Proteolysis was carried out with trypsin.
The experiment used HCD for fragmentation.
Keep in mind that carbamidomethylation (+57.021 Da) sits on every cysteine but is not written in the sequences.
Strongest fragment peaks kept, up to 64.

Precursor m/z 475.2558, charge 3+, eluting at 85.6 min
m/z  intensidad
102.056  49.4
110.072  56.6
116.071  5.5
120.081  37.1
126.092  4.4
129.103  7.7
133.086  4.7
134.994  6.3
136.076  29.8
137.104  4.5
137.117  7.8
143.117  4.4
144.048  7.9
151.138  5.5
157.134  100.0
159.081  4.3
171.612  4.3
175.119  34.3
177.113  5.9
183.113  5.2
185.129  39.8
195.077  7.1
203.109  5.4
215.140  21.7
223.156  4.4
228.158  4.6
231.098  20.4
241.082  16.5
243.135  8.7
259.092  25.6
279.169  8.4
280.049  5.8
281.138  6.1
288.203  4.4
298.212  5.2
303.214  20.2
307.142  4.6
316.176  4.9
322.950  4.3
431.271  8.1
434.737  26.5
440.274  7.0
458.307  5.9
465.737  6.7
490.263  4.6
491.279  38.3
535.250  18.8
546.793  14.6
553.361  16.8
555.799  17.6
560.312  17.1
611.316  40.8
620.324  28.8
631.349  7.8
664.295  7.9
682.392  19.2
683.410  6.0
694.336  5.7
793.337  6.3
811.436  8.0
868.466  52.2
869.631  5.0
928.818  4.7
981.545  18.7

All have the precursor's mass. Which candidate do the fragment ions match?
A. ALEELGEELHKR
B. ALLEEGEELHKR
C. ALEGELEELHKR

(A)
Matched b and y fragment ions: 13 for A, 11 for B and 9 for C.

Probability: 0.99
What each peak is:
  157.13 a2
  110.07 imm H
  868.47 y7
  102.06 imm E
  611.32 y10-H2O++
  185.13 b2
  491.28 y8++
  175.12 y1
  620.32 y10++
  434.74 y7++
  259.09 EE internal
  215.14 LE-CO internal
  231.10 EE-CO internal
  303.21 y2
  682.39 y5
  981.55 y8
  555.80 y9++
  553.36 y4
  241.08 EE-H2O internal
  546.79 y9-H2O++
  243.14 LE internal
  811.44 y6
  440.27 y3